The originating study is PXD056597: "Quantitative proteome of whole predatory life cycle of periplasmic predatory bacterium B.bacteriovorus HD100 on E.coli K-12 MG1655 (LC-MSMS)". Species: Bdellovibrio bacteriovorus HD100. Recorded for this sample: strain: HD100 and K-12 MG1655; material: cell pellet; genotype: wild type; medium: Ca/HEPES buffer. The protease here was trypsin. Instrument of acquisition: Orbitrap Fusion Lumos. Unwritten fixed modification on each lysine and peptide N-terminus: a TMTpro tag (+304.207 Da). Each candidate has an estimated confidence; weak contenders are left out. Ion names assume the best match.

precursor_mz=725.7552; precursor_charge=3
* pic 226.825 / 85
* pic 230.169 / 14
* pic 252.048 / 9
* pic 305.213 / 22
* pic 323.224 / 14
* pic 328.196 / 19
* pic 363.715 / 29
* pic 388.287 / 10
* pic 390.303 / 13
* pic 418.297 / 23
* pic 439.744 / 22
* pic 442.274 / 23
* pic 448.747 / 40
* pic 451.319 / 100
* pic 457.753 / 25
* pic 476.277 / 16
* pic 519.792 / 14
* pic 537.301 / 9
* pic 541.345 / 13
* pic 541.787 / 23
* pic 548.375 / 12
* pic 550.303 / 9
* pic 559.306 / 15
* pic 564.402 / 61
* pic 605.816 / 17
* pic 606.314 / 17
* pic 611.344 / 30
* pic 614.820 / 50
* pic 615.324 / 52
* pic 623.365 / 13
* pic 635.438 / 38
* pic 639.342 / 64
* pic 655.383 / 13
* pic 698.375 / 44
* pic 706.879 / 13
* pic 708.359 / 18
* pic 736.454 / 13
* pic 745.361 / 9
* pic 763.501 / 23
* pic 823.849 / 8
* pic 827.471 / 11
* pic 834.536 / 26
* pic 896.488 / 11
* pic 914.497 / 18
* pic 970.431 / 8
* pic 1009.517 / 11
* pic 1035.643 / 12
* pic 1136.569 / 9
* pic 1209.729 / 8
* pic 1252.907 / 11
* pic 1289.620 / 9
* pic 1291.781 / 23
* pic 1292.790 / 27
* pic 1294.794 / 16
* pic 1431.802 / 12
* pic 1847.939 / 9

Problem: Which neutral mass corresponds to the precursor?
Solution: Evaluating 3 × (m/z − 1.00728) gives 2174.244 Da.

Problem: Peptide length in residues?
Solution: A total of 14 residues.

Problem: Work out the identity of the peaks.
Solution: 451.319 (y1 +K), 564.402 (y2 +L), 635.438 (y3 +A), 763.501 (y4 +Q), 834.536 (y5 +A), 442.274 (b1 +H), 541.345 (b2 +V), 655.383 (b3 +N), 328.196 (b3++), 363.715 (b4++ +A), 827.471 (b5 +T), 914.497 (b6 +S), 457.753 (b6++), 614.820 (b8++ +WQ), 706.879 (b10++ +LA), 1431.802 (y10-H2O), 896.488 (b6-H2O), 448.747 (b6-H2O++), 541.787 (b7-H2O++), 605.816 (b8-H2O++), 606.314 (b8-NH3++), 698.375 (b10-NH3++), 305.213 (tag ion), 615.324 (b8++ M+1)

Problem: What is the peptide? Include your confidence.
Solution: HVNATSWQLAQALK
Estimated confidence: firm, 99%

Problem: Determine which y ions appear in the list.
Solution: y1, y2, y3, y4 and y5.

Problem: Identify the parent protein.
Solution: Glycosyltransferase (Bd0713, Q6MPX5), residues 10 to 23.

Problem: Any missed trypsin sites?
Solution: There are none.

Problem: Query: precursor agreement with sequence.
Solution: The theoretical value, m/z 725.7558, yields a relative error of -0.9 ppm.